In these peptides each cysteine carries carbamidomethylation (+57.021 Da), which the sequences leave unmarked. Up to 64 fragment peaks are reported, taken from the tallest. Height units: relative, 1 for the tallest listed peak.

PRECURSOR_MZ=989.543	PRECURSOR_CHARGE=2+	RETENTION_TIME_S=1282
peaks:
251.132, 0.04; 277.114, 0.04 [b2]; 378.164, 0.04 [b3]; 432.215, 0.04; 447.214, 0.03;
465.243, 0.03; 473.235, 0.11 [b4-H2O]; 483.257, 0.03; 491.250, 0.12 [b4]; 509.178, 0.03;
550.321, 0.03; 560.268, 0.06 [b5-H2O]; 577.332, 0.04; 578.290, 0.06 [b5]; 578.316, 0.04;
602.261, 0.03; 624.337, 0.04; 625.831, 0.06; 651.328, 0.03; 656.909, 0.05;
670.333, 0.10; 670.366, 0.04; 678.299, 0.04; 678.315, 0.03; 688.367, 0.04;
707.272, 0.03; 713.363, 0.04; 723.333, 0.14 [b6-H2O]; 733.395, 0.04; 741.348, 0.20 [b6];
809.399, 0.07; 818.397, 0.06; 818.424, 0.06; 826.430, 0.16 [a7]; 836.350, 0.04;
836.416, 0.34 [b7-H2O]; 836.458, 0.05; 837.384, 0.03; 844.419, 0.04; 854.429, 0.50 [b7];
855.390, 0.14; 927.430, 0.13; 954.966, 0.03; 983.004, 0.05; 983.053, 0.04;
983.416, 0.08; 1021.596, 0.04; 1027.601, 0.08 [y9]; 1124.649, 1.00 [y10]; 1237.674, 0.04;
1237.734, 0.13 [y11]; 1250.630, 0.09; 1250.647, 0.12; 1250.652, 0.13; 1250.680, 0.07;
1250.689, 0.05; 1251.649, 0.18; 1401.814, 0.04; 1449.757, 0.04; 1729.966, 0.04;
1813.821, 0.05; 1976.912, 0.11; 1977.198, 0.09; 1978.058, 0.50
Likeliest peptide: FETLSYLPPLTVEDLLK - 90%
PTMs: none
Calculated monoisotopic mass: 1977.0710 Da
Bonds covered: 7 of 16
Measured neutral mass: 1977.071 Da
Residues whose order the peaks leave open: F1-E2, P9-K17

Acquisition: The sample is from Oryza sativa. Sample conditions: strain: Zhonghua 11; genotype: pAct::DNR1-Flag transgenic; treatment: anti-Flag co-immunoprecipitation of DNR1-Flag; extract: anti-Flag immunoprecipitate, gel band. The digesting enzyme was trypsin. Peptides were fragmented with CID and the spectra were recorded on autoflex.